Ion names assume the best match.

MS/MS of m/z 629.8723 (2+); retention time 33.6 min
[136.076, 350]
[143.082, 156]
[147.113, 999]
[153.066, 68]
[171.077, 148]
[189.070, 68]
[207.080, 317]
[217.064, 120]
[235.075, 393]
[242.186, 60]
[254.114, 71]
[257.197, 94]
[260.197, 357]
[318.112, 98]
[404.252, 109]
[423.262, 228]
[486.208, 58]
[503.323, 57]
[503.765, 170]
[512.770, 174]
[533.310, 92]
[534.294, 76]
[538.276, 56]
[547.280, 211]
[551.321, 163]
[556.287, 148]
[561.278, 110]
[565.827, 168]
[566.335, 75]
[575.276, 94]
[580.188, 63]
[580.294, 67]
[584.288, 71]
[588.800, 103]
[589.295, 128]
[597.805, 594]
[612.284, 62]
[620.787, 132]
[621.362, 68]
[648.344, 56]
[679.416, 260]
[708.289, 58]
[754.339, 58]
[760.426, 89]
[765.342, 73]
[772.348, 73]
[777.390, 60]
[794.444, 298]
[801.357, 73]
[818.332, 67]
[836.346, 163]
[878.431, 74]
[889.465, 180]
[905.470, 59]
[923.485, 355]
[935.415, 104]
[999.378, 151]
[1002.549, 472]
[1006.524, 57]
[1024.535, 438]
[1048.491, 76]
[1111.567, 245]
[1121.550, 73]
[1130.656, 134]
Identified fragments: 147.113 = y1; 260.197 = y2; 404.252 = y4; 503.323 = y5; 760.426 = y7; 889.465 = y8; 1002.549 = y9; 565.827 = y10^2; 257.197 = b2; 242.186 = y2-18; 621.362 = precursor-17^2
Proposed sequence: KKLEQEVSGLK
Conf.: 0.99
PTMs: none | Formula: C55H99N15O18 | Mass error: +0.6 ppm | Matched intensity: 26% | Bond coverage: 8 of 10 | Measured neutral mass: 1257.730 Da | Order not fixed by the main ion series: Q5-E6, S8-G9

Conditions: Taxon: Bombyx mori. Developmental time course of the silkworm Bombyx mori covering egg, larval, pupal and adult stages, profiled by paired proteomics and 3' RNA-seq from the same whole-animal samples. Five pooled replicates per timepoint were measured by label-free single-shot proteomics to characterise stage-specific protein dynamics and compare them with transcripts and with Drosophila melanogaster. Sample details: material: whole animal; time: pupa, day 3 post-pupation; stage: pupa. Digest: trypsin. Peptides were fragmented with HCD and the spectra were recorded on Orbitrap Exploris 480.